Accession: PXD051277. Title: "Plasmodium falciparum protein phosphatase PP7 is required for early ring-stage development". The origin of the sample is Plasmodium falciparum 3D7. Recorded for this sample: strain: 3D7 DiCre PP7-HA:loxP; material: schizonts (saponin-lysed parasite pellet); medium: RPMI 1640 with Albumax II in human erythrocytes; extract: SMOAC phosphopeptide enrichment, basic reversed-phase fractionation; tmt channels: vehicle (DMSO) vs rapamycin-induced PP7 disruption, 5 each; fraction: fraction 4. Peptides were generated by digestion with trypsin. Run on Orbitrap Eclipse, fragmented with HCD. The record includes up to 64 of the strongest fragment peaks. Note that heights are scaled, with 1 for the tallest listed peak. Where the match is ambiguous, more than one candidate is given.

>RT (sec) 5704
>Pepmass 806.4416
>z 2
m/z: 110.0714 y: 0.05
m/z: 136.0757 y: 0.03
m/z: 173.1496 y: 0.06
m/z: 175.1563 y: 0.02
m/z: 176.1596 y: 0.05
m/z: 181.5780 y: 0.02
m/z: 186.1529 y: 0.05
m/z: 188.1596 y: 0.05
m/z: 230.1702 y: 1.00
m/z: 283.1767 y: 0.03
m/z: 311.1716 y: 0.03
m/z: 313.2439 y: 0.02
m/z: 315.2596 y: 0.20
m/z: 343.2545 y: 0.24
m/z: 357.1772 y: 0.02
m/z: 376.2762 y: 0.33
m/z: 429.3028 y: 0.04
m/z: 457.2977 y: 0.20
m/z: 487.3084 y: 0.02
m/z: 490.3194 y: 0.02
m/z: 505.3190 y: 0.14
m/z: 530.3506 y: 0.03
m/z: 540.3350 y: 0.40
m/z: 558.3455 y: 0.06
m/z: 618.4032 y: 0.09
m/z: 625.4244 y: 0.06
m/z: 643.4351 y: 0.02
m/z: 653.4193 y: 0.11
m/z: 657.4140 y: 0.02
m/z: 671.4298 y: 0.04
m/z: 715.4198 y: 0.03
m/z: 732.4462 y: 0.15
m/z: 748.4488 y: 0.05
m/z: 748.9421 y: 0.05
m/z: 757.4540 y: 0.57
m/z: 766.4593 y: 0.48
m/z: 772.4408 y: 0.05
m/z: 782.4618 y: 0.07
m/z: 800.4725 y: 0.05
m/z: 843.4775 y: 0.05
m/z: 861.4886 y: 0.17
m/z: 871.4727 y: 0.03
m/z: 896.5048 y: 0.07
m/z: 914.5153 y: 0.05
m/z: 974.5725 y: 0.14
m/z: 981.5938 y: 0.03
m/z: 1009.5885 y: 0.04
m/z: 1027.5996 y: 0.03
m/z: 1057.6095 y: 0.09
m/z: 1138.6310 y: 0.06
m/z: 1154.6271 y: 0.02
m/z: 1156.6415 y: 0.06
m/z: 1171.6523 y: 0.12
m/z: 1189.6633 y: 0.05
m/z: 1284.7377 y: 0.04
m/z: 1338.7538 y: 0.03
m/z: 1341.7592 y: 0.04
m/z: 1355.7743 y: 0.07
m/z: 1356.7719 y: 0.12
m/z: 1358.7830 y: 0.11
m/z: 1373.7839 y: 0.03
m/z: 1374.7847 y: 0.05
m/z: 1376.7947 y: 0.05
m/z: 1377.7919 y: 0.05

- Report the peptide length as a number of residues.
  Its length is 9 residues.

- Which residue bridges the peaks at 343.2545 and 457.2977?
  Observed difference: 114.0432. Matching residue: asparagine (N). Residue mass: 114.0429.

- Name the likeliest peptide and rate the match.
  1. (+229.16)-INT(+79.97)IENLEK(+229.16) - almost certain

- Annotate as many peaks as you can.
  230.17 (intact tag) | 315.26 (a1) | 343.25 (b1) | 357.18 (IEN internal) | 376.28 (y1) | 429.30 (a2) | 457.30 (b2) | 487.31 (y2-18) | 505.32 (y2) | 540.34 (b3-98) | 618.40 (y3) | 653.42 (b4-98) | 715.42 (y4-17) | 732.45 (y4) | 757.45 (precursor-98^2) | 782.46 (b5-98) | 843.48 (y5-18) | 861.49 (y5) | 896.50 (b6-98) | 974.57 (y6) | 1009.59 (b7-98) | 1057.61 (y7-98) | 1138.63 (b8-98) | 1171.65 (y8-98)